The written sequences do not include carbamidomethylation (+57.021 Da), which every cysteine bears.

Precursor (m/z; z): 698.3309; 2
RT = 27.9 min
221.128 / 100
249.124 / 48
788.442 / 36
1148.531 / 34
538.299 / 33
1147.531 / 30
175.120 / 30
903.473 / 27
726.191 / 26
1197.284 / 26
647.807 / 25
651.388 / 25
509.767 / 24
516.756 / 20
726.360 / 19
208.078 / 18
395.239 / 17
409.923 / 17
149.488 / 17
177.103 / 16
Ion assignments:
y1: 175.120
a2: 221.128
b2: 249.124
y8²⁺: 516.756
y4: 538.299
y10²⁺: 647.807
y5: 651.388
y6: 788.442
y7: 903.473
y9: 1147.531
y9 isotope: 1148.531
Peptide matches:
1. TFDEDHLYSIR (firm, 99%)
PTMs: none | Chemical formula: C62H90N16O21 | Error: +0.4 ppm | Bond coverage: 8 of 10 | Precursor neutral mass: 1394.647 Da | Order taken from the database: Y8-I10

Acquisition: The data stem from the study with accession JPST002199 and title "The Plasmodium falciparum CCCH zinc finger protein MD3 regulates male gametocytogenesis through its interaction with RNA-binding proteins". Sample conditions: organism: Plasmodium falciparum. Cleaved with trypsin. Fragmentation technique: HCD.